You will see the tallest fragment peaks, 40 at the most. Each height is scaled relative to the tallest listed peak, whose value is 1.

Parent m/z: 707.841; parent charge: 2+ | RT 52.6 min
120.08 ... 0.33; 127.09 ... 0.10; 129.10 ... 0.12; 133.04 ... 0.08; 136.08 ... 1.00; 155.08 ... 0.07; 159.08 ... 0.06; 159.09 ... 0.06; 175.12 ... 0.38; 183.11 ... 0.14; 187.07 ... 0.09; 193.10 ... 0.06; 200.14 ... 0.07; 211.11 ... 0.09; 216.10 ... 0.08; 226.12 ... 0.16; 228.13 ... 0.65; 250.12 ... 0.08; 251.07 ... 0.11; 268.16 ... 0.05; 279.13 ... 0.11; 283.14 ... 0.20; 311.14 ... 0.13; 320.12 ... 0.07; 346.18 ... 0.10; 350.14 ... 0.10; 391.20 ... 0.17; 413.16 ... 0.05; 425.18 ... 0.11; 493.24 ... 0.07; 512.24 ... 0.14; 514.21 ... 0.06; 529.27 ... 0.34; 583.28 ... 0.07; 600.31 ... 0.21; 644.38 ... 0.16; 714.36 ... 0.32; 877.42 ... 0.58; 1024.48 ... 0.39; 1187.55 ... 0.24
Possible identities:
1) INYFYNAPQER (0.99)
Elemental formula: C65H91N17O19 | Monoisotopic mass: 1413.6677 Da | Bond coverage: 7 of 10 | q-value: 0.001 | Observed mass: 1413.667 Da
Assignments:
136.08: Y immonium
228.13: b2
877.42: y7
1024.48: y8
175.12: y1
529.27: y4
120.08: F immonium
714.36: y6
1187.55: y9
600.31: y5
283.14: internal YF-CO
391.20: b3
226.12: internal PQ
512.24: y4-NH3
311.14: internal YF
425.18: internal NYF
211.11: b2-NH3
583.28: y5-NH3
200.14: a2

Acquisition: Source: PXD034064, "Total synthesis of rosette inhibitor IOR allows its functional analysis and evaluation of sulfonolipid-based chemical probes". The digestion used trypsin.